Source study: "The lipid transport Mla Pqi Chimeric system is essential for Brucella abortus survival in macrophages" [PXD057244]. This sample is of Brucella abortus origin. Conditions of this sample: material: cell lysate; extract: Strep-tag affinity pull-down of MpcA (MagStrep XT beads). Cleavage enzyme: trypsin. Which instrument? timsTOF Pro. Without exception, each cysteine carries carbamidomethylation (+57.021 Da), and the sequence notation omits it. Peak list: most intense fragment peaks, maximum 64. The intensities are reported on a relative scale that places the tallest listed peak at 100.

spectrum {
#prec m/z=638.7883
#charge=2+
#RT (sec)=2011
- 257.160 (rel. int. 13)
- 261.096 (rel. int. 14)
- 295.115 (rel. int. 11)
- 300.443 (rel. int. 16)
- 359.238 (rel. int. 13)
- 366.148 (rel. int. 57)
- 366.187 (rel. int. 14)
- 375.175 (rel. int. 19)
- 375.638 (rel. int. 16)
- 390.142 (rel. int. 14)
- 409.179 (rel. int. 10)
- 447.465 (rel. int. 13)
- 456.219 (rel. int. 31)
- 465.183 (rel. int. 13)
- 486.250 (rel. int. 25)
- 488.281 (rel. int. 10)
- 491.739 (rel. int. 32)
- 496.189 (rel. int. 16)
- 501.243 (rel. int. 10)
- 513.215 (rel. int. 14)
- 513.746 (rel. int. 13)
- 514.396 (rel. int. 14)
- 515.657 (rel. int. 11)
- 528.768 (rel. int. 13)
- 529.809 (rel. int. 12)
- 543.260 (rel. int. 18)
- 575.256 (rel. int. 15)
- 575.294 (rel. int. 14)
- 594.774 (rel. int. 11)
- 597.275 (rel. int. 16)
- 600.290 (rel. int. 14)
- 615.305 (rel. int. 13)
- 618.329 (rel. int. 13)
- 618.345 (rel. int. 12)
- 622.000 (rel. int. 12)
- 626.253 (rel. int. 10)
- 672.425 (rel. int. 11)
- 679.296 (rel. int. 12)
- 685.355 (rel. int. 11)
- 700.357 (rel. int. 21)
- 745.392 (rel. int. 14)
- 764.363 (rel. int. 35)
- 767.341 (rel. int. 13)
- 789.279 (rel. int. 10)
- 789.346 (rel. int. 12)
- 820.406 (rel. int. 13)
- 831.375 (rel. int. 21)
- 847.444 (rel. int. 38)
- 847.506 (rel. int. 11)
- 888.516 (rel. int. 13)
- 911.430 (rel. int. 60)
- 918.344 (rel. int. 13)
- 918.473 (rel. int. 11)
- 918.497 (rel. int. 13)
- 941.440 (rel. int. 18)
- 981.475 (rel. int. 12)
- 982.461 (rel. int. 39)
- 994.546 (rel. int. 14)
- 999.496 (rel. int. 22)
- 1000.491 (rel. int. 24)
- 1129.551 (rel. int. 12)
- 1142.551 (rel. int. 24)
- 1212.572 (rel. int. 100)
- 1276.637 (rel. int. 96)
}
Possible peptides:
- M[Oxidation]FAFM[Oxidation]EEAIR | very high, 99%
Elemental formula: C56H85N13O17S2; Monoisotopic mass: 1275.5628 Da; Intensity explained: 29%; Bond coverage: 6 of 9; From protein: DUF1476 domain-containing protein (BruAb1_0856, Q57DR2); Species: Brucella abortus; Measured neutral mass: 1275.562 Da; Stretches of unproven order: M5-E6, A8-R10
Matched peaks:
  295.115 b2
  359.238 y3
  366.148 b3
  456.219 y7^2
  488.281 y4
  491.739 y8^2
  513.215 b4
  600.290 y5-NH3
  764.363 y6
  789.279 b6
  911.430 y7
  918.344 b7
  918.473 y8-CH4SO
  982.461 y8
  1129.551 y9